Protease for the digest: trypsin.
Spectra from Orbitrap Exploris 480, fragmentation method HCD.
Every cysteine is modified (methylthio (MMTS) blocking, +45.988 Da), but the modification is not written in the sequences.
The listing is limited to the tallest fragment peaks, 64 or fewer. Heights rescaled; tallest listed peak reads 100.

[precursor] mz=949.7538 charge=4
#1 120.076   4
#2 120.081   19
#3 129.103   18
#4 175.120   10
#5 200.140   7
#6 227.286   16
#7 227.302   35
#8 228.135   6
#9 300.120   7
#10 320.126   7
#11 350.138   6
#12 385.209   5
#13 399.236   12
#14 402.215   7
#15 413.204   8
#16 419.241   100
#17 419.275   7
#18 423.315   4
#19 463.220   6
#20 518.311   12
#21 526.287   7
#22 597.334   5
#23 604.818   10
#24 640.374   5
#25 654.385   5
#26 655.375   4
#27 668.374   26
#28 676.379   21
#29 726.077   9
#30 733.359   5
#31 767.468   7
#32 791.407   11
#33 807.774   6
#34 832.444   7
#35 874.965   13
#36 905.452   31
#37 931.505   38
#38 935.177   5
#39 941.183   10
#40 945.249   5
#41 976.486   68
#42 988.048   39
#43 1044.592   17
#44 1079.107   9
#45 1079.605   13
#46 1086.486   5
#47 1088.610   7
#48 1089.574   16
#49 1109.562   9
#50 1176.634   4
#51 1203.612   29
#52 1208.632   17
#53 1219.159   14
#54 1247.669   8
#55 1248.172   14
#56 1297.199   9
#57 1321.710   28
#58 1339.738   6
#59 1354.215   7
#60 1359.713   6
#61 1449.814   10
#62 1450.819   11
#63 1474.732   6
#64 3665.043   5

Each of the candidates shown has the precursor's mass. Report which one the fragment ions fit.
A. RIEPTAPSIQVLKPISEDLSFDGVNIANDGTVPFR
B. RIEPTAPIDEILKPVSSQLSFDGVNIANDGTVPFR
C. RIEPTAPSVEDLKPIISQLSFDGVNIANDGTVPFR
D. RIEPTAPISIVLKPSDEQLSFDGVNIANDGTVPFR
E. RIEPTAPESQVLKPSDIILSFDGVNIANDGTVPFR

Option E, RIEPTAPESQVLKPSDIILSFDGVNIANDGTVPFR. Compare the matched b and y ions: 20 for A, 21 for B, 20 for C, 20 for D and 27 for E.

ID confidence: 99%
Peak annotations:
immonium F: 120.081
y1: 175.120
QV-CO internal: 200.140
QV internal: 228.135
PSD internal: 300.120
FDG internal: 320.126
SFD internal: 350.138
b3: 399.236
y3-NH3: 402.215
PSDI internal: 413.204
y3: 419.241
LSFD internal: 463.220
y4: 518.311
PSDII internal: 526.287
b5: 597.334
b11^2: 604.818
b6: 668.374
y6: 676.379
y7: 791.407
b16^2: 874.965
y8: 905.452
b17^2: 931.505
precursor-H2O^4: 945.249
y9: 976.486
b18^2: 988.048
b19^2: 1044.592
b20-H2O^2: 1079.107
b20-H2O^2 iso1: 1079.605
y10: 1089.574
b10: 1109.562
y11: 1203.612
b11: 1208.632
b22^2: 1219.159
b23^2: 1247.669
b23^2 iso1: 1248.172
b24^2: 1297.199
b12: 1321.710
b25^2: 1354.215
y13: 1359.713
b13: 1449.814
b13 iso1: 1450.819
y14: 1474.732